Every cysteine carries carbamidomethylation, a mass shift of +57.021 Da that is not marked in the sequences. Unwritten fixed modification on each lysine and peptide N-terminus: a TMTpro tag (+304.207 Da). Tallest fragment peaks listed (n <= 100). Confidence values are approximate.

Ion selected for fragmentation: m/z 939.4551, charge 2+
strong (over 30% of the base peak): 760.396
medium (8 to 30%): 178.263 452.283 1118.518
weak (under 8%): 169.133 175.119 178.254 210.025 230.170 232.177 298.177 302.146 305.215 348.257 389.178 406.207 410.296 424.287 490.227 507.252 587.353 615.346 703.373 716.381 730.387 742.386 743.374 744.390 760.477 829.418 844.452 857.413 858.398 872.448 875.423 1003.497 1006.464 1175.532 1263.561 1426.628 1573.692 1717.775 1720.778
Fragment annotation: 175.119 (y1+ +R); 406.207 (y4+ +SGS); 507.252 (y5+ +T); 703.373 (y7+ +PV); 760.396 (y8+ +G); 875.423 (y9+ +N(+0.98)); 1006.464 (y10+ +M); 1263.561 (y12+ +EQ); 1426.628 (y13+ +Y); 452.283 (b1+ +F); 615.346 (b2+ +Y); 744.390 (b3+ +E); 872.448 (b4+ +Q); 1003.497 (b5+ +M); 1118.518 (b6+ +N(+0.98)); 1175.532 (b7+ +G); 302.146 (y3-NH3+); 389.178 (y4-NH3+); 490.227 (y5-NH3+); 742.386 (y8-H2O+); 743.374 (y8-NH3+); 857.413 (y9-H2O+); 858.398 (y9-NH3+); 424.287 (a1+); 587.353 (a2+); 844.452 (a4+); 298.177 (internal PVT); 305.215 (whole tag)
Proposed peptide: FYEQMN(+0.98)GPVTSGSR (0.99)
Modified residues: deamidation on N6; Chemical formula: C75[13C]7H125N19[15N]2O27S; Theoretical neutral mass: 1876.8950 Da; Bonds covered: 10 of 13; Protein match: Elongation factor 1-delta (Eef1d, P57776); Residues: 25-38; Measured neutral mass: 1876.896 Da; Stretches of unproven order: P8-V9, S11-S13

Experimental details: Source species: Mus musculus. The sample: material: heart. The peptides result from digestion with trypsin. The instrument in this experiment was Orbitrap Fusion Lumos; ions were fragmented by HCD.